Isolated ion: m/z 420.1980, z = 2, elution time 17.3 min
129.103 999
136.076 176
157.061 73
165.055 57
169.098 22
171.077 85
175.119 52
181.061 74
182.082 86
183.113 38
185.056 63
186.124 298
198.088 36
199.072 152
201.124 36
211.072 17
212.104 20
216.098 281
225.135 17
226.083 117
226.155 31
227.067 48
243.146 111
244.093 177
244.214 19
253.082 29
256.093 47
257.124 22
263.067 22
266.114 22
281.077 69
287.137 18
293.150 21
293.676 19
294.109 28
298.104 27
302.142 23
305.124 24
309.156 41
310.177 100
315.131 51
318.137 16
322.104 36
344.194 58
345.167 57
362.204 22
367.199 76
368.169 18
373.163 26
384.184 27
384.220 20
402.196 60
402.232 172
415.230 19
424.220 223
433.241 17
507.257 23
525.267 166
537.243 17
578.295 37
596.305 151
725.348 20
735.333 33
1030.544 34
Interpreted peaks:
- 136.076: imm. Y
- 182.082: y1
- 216.098: a2
- 226.083: b2-18
- 227.067: b2-17
- 243.146: int GGK
- 244.093: b2
- 287.137: a3
- 293.150: y2-17
- 298.104: b3-17
- 310.177: y2
- 315.131: b3
- 344.194: int TGGK
- 367.199: y3
- 424.220: y4
- 507.257: y5-18
- 525.267: y5
- 578.295: y6-18
- 596.305: y6
- 725.348: y7
Candidate sequences:
1. NEATGGKY	0.99
Error: -0.8 ppm
Matched intensity: 39%
Bonds covered: 7 of 7
Precursor neutral mass: 838.381 Da

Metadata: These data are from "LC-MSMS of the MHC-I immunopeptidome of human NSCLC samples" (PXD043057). The origin of the sample is Homo sapiens. Experimental condition: material: lung tumor tissue; clinical group: non-small cell lung carcinoma; extract: MHC class I immunoprecipitation (W6/32), eluted peptides. Take into account that no protease digestion was applied to these peptides. Source instrument: orbitrap.